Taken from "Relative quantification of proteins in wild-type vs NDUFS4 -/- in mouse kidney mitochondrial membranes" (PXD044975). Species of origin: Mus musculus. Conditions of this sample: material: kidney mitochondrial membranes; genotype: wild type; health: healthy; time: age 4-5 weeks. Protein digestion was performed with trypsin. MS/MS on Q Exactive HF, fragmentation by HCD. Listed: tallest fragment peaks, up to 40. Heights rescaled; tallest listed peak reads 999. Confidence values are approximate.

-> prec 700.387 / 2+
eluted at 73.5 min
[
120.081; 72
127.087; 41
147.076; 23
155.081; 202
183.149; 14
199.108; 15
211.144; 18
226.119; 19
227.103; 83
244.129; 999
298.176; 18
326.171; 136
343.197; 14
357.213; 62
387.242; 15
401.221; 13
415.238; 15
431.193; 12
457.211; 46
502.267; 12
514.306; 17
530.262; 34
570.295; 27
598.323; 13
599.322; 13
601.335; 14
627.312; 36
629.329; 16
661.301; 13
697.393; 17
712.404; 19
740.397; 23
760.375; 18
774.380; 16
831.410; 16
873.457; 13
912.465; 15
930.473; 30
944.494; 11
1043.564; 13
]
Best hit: VGFPEVMLGILPGA
Certainty: 99%
Mods: none
Molecular formula: C66H106N14O17S
Calculated mass: 1398.7581 Da
Intensity explained: 89%
Bond coverage: 9 of 13
Measured neutral mass: 1398.759 Da
Fragment annotation:
[
120.081; 72 "Imm-F"
127.087; 41 "internal PG-CO"
147.076; 23 "y2"
155.081; 202 "internal PG"
183.149; 14 "internal LP-CO"
199.108; 15 "internal PE-CO"
211.144; 18 "internal LP"
226.119; 19 "y3-H2O"
227.103; 83 "internal PE"
244.129; 999 "y3"
298.176; 18 "unknown"
326.171; 136 "internal PEV"
343.197; 14 "unknown"
357.213; 62 "y4"
387.242; 15 "unknown"
401.221; 13 "b4"
415.238; 15 "internal MLGI"
431.193; 12 "internal GFPE"
457.211; 46 "internal PEVM"
502.267; 12 "a5"
514.306; 17 "unknown"
530.262; 34 "b5"
570.295; 27 "internal PEVML"
598.323; 13 "unknown"
599.322; 13 "unknown"
601.335; 14 "a6"
627.312; 36 "unknown"
629.329; 16 "b6"
661.301; 13 "unknown"
697.393; 17 "unknown"
712.404; 19 "unknown"
740.397; 23 "unknown"
760.375; 18 "b7"
774.380; 16 "unknown"
831.410; 16 "unknown"
873.457; 13 "b8"
912.465; 15 "b9-H2O"
930.473; 30 "b9"
944.494; 11 "unknown"
1043.564; 13 "b10"
]